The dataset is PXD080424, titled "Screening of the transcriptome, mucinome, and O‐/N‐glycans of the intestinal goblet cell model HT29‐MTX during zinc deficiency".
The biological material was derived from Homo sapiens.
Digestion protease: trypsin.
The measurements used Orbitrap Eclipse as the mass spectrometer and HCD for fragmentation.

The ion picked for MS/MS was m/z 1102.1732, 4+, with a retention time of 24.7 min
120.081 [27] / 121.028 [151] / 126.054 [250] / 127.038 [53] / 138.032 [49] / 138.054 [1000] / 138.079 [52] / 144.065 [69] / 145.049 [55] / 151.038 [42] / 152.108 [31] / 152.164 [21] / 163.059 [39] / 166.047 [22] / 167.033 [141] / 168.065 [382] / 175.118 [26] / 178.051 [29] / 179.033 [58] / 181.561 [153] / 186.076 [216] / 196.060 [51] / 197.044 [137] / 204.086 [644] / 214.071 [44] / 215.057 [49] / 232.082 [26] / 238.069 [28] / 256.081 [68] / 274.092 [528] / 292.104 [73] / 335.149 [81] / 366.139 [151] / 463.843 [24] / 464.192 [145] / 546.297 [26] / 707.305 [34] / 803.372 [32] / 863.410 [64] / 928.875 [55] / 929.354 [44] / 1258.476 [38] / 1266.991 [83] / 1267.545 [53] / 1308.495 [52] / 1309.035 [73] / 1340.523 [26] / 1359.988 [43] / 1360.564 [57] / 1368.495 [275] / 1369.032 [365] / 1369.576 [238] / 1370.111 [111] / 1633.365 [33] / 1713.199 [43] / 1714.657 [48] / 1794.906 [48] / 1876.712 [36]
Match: unassigned